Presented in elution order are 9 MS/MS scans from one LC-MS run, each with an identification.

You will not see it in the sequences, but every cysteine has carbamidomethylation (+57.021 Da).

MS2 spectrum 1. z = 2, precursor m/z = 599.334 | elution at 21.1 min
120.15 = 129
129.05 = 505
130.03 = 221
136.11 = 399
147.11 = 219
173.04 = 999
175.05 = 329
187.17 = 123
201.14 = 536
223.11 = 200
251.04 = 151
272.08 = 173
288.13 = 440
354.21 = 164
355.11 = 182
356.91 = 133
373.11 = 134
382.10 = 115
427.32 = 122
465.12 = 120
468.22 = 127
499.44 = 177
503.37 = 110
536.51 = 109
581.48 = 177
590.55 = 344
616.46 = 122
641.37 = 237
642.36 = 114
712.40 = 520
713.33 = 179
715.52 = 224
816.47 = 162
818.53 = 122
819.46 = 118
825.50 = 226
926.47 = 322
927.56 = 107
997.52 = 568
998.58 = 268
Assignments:
173.04: a2
175.05: y1
201.14: b2
272.08: b3
288.13: y2
355.11: b4-H2O
356.91: y6 2+
373.11: b4
468.22: b5-H2O
499.44: y9 2+
590.55: prec-H2O 2+
641.37: y5
642.36: y5 iso1
712.40: y6
713.33: y6 iso1
825.50: y7
926.47: y8
927.56: y8 iso1
997.52: y9
998.58: y9 iso1
Sequence: TVATIATHDLR
Match confidence: 0.99
Alternatives: none found
Modifications: none
Calculated monoisotopic mass: 1196.6513 Da
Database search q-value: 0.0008

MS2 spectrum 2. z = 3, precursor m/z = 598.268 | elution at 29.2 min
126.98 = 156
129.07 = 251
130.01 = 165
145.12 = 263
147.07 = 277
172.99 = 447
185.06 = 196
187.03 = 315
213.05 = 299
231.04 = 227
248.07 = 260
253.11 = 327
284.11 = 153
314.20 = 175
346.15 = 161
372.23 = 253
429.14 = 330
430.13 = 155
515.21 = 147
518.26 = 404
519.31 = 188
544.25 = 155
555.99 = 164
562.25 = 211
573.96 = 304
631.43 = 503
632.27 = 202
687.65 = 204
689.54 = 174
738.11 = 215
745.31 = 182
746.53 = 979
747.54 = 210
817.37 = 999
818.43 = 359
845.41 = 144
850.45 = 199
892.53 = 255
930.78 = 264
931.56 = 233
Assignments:
129.07: y1-H2O
145.12: a2
147.07: y1
172.99: b2
284.11: b3-H2O
518.26: y4
519.31: y4 iso1
573.96: y10 2+
631.43: y5 or y11 2+
746.53: y6 or y13 2+
817.37: y7
818.43: y7 iso1
Sequence: DGEDDDDTIADITNRK
Match confidence: 0.99
Alternatives: none found
Modifications: none
Calculated monoisotopic mass: 1791.7759 Da
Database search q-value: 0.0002

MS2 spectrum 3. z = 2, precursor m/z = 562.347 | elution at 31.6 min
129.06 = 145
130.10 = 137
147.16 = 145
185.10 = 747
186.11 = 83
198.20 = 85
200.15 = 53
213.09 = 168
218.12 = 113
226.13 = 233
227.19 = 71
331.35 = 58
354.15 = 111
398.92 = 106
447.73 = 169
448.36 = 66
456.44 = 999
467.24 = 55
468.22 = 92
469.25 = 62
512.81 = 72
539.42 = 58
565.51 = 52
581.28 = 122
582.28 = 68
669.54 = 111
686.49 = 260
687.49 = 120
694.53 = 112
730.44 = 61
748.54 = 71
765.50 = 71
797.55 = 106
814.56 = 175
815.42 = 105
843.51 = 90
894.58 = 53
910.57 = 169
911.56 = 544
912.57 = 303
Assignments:
129.06: y1-H2O
147.16: y1
185.10: a2
200.15: y2-H2O
213.09: b2
218.12: y2
331.35: y3
456.44: y8 2+
512.81: y9 2+
686.49: y6
687.49: y6 iso1
765.50: a7
797.55: y7-NH3
814.56: y7
815.42: y7 iso1
894.58: y8-NH3
911.56: y8
912.57: y8 iso1
Sequence: VLPQQNLLAK
Match confidence: 0.99
Alternatives: none found
Modifications: none
Calculated monoisotopic mass: 1122.6761 Da
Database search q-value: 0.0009

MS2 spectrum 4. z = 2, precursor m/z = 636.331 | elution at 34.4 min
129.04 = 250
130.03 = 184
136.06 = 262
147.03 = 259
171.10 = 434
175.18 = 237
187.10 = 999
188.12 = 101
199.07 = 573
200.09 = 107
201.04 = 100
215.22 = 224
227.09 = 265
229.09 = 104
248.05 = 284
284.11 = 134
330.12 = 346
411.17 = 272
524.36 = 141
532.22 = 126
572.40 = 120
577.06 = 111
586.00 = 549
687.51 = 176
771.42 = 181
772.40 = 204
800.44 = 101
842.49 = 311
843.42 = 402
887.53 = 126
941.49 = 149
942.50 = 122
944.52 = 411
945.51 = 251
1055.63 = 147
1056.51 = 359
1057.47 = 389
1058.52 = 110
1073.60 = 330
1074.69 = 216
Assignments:
129.04: y1-H2O
136.06: Y immonium
147.03: y1
171.10: a2
199.07: b2
248.05: y2
411.17: y3
524.36: y4
586.00: y10 2+
800.44: y6
843.42: b8-H2O
887.53: y7
944.52: y8
945.51: y8 iso1
1056.51: y9-NH3
1073.60: y9
1074.69: y9 iso1
Sequence: TPEGSIYLYTK
Match confidence: 0.99
Alternatives: none found
Modifications: none
Calculated monoisotopic mass: 1270.6445 Da
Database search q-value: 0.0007

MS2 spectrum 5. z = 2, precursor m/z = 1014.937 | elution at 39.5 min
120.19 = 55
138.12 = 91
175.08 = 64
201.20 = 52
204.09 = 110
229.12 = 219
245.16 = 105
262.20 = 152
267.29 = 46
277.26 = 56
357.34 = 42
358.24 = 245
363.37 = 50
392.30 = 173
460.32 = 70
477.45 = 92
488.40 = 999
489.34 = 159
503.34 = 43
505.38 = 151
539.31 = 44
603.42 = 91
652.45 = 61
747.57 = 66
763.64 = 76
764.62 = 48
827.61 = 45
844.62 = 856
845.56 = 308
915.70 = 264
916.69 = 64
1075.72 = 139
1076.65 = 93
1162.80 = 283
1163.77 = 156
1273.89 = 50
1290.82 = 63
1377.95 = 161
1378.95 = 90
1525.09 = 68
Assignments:
120.19: F immonium
201.20: a2
229.12: b2
262.20: y2
358.24: b3
477.45: a4
488.40: y4
489.34: y4 iso1
505.38: b4
603.42: y5
652.45: b5
747.57: y7
844.62: y8
845.56: y8 iso1
915.70: y9
916.69: y9 iso1
1075.72: y10
1076.65: y10 iso1
1162.80: y11
1163.77: y11 iso1
1273.89: y12-NH3
1290.82: y12
1377.95: y13
1378.95: y13 iso1
Sequence: LDEFFSQSCAPGSDPESR
Match confidence: 0.99
Alternatives: none found
Modifications: only the fixed ones
Calculated monoisotopic mass: 2027.8531 Da
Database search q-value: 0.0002

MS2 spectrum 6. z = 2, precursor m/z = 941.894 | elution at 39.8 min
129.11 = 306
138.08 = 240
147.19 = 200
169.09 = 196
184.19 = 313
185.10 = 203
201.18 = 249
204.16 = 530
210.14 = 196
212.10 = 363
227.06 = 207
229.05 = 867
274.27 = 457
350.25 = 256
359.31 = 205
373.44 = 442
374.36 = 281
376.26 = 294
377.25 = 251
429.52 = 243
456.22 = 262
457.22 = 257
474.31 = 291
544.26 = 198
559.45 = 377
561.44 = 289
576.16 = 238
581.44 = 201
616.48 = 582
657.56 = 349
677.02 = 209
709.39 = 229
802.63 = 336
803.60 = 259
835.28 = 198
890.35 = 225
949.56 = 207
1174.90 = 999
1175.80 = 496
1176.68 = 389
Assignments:
129.11: y1-H2O
147.19: y1
201.18: a2
212.10: b2-NH3
229.05: b2
359.31: b3-NH3
373.44: y3
376.26: b3
474.31: b4-NH3
559.45: y4
561.44: b5-NH3
709.39: b6
1174.90: y9
1175.80: y9 iso1
Sequence: NNFDSMPETCQWPEK
Match confidence: 0.99
Alternatives: none found
Modifications: only the fixed ones
Calculated monoisotopic mass: 1881.7662 Da
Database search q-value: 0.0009

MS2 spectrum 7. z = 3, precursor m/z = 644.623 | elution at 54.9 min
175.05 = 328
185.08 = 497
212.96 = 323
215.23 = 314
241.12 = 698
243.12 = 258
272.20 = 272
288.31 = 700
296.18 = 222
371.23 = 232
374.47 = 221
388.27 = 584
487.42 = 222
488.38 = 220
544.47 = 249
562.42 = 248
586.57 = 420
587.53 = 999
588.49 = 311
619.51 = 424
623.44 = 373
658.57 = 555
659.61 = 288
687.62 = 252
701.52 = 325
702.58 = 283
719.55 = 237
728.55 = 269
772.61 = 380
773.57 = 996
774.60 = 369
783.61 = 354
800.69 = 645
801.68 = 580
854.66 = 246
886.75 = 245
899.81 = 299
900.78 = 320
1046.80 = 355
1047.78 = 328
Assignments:
175.05: y1
272.20: b2-NH3
544.47: b5-H2O
562.42: b5
623.44: b11 2+
687.62: y5
772.61: b7
Sequence: QCSVSPLLEACAFM(ox)M(ox)R
Match confidence: 0.90
Alternatives: none found
Modifications: oxidation on M14 and oxidation on M15
Calculated monoisotopic mass: 1930.8409 Da
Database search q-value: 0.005

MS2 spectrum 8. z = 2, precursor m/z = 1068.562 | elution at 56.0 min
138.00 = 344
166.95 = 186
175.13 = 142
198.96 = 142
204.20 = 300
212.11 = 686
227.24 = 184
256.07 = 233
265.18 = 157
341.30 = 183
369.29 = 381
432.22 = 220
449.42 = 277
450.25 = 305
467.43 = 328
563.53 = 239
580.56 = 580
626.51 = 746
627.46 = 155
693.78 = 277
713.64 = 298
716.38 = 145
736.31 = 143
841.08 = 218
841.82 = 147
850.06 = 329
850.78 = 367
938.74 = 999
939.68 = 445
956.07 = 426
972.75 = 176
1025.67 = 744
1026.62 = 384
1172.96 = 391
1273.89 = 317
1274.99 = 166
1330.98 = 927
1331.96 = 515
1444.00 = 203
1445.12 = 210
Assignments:
175.13: y1
227.24: b2
626.51: y6
627.46: y6 iso1
693.78: b7
713.64: y7
841.82: y9
850.06: y18 2+
938.74: y10
939.68: y10 iso1
1025.67: y11
1026.62: y11 iso1
1172.96: y12
1273.89: y13
1274.99: y13 iso1
1330.98: y14
1331.96: y14 iso1
1444.00: y15
1445.12: y15 iso1
Sequence: LIPNPSAIGTFSPGASPGPEAR
Match confidence: 0.99
Alternatives: none found
Modifications: none
Calculated monoisotopic mass: 2135.1011 Da
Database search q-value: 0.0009
Organism: Sus scrofa

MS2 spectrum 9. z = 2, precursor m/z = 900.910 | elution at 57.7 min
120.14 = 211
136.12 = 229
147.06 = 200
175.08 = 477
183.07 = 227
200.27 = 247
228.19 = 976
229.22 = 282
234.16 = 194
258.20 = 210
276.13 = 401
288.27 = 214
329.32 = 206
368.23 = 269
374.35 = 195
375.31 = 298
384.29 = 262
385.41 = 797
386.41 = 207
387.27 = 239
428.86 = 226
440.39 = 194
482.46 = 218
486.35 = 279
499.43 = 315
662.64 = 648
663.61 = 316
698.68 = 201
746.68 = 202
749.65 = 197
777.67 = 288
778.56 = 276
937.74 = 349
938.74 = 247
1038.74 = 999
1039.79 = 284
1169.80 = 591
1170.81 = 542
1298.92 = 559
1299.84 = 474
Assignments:
120.14: F immonium
136.12: Y immonium
175.08: y1
200.27: a2
228.19: b2
288.27: y2
375.31: b3
385.41: y3
386.41: y3 iso1
482.46: y4-NH3
486.35: b4-NH3
499.43: y4
662.64: y5
663.61: y5 iso1
746.68: b6-NH3
777.67: y6
937.74: y7
938.74: y7 iso1
1038.74: y8
1039.79: y8 iso1
1169.80: y9
1170.81: y9 iso1
1298.92: y10
1299.84: y10 iso1
Sequence: LNFQEMTCDYNPIR
Match confidence: 0.99
Alternatives: none found
Modifications: only the fixed ones
Calculated monoisotopic mass: 1799.7971 Da
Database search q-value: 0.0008

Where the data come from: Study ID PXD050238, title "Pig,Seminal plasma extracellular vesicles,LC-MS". Sample from Sus scrofa domesticus. Extracellular vesicles isolated from seminal plasma by differential ultracentrifugation and 0.22 µm filtration; lysed in 8 M urea, reduced, alkylated, trypsin-digested by FASP; C18 nano-LC with 12-step separation on Orbitrap Fusion, data-dependent MS/MS. Protein digestion was performed with trypsin. Note that the data were acquired on Orbitrap Fusion with HCD fragmentation. Fragment masses are of low resolution, good to about 0.5 m/z.